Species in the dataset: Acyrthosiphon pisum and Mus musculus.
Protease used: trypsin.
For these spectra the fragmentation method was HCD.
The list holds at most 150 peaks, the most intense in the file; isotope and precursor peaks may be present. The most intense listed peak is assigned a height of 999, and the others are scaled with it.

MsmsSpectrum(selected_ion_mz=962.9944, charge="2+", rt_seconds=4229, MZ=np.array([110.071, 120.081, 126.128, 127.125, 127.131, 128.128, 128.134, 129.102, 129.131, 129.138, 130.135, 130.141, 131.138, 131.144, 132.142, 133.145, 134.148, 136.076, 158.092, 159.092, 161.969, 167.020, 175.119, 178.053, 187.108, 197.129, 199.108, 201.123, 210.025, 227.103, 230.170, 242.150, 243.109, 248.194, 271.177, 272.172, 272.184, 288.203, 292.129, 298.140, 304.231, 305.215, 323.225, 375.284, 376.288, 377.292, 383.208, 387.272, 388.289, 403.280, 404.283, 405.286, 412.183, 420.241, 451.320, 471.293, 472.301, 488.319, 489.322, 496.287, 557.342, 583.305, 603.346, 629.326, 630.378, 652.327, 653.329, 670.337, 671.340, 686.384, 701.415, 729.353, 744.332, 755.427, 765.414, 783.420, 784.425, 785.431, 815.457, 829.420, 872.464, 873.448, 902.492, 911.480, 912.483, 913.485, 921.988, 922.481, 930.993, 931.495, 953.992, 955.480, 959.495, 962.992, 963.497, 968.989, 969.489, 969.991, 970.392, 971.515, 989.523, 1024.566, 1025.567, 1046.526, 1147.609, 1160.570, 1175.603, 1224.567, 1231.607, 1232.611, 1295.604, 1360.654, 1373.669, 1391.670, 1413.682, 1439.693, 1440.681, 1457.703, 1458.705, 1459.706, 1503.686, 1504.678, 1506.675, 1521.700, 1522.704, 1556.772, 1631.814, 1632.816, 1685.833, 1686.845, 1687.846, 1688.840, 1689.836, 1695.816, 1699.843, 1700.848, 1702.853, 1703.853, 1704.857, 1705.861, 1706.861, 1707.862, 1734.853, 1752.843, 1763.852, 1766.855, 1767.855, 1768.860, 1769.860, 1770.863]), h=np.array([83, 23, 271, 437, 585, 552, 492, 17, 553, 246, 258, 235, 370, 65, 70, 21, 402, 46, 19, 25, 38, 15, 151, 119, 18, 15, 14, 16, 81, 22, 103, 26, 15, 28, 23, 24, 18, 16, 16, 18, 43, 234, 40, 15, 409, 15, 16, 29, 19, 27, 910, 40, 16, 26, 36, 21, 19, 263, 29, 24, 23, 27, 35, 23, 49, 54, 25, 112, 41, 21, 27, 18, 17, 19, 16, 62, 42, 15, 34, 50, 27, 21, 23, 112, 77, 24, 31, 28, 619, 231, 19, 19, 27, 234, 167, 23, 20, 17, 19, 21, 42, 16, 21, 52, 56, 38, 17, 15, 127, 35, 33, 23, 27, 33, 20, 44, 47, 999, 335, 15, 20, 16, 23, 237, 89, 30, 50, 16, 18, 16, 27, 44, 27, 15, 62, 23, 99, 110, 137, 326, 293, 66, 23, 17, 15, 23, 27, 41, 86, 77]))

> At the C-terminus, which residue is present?
R (arginine).

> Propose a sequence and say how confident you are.
[TMTpro]-VPEANSSWM[Oxidation]DTVIR
Estimated probability: 0.99

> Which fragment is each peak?
reporter: 126.128
reporter: 127.125
reporter: 127.131
reporter: 128.128
reporter: 128.134
reporter: 129.131
reporter: 129.138
reporter: 130.135
reporter: 130.141
reporter: 131.138
reporter: 131.144
reporter: 132.142
reporter: 133.145
reporter: 134.148
y1-NH3: 158.092
W immonium: 159.092
y1: 175.119
y2-NH3: 271.177
y2: 288.203
int PEA: 298.140
intact tag: 305.215
a1: 376.288
a1 13C: 377.292
y3: 387.272
b1: 404.283
b1 13C: 405.286
int PEAN: 412.183
y4-NH3: 471.293
y4: 488.319
y4 13C: 489.322
y5: 603.346
b3: 630.378
y6-CH4SO: 686.384
b4: 701.415
b5: 815.457
y7-CH4SO: 872.464
b6: 902.492
precursor-CH4SO²⁺: 930.993
precursor-CH4SO²⁺ 13C: 931.495
precursor-H2O²⁺: 953.992
y8-CH4SO: 959.495
precursor²⁺: 962.992
precursor²⁺ 13C: 963.497
b7-H2O: 971.515
b7: 989.523
y9-CH4SO: 1046.526
a8: 1147.609
y10-CH4SO: 1160.570
b8: 1175.603
y10: 1224.567
y11-CH4SO: 1231.607
y11-CH4SO 13C: 1232.611
y11: 1295.604
y12-CH4SO: 1360.654
b10-CH4SO: 1373.669
y13-CH4SO: 1457.703
y13-CH4SO 13C: 1458.705
y13-CH4SO 13C2: 1459.706
y13-H2O: 1503.686
y13-H2O 13C: 1504.678
y13: 1521.700
y13 13C: 1522.704

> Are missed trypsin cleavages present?
Missed cleavages: none.

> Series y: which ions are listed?
y1, y2, y3, y4, y5, y10, y11 and y13.

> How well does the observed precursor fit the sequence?
The theoretical m/z is 962.9915, which gives an error of +3.0 ppm.